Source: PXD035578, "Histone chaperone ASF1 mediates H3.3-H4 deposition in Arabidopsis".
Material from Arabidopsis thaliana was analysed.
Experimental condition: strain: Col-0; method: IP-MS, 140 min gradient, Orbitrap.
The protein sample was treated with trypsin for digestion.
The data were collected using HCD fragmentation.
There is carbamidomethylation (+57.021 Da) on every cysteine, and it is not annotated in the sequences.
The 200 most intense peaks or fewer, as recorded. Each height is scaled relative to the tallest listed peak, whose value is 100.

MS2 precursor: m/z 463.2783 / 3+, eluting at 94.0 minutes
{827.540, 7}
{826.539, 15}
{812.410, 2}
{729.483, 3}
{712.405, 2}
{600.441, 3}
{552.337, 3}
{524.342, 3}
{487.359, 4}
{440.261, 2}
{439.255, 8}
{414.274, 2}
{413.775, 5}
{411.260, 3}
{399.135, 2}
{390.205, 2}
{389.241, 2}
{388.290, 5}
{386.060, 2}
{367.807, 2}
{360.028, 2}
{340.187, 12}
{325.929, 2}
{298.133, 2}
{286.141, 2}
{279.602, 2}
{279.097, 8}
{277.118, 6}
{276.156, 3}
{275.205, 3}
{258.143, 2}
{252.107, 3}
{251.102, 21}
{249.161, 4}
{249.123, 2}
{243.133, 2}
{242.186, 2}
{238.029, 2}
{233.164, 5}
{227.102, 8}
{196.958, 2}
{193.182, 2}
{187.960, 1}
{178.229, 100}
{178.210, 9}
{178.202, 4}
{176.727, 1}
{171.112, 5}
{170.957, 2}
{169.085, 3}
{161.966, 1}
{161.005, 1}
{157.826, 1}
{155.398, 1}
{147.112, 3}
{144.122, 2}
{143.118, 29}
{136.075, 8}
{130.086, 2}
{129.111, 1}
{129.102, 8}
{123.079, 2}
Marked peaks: 147.112 = y1 +K, 275.205 = y2 +K, 388.290 = y3 +L, 487.359 = y4 +V, 600.441 = y5 +I, 729.483 = y6 +E, 826.539 = y7 +P, 413.775 = y7^2+, 171.112 = b2 +GL, 286.141 = b3 +D, 129.102 = y1-18, 130.086 = y1-17, 143.118 = a2, 258.143 = a3, 340.187 = internal IPE, 439.255 = internal PEIV, 552.337 = internal PEIVL, 136.075 = immonium Y, 144.122 = a2 isotope, 414.274 = y7^2+ isotope, 440.261 = internal PEIV isotope, 827.540 = y7 isotope
Possible sequences:
* GLDYIPEIVLKK | 99%
PTMs: none; Bonds covered: 9 of 11; Order not shown by the fragments: G1-L2, Y4-I5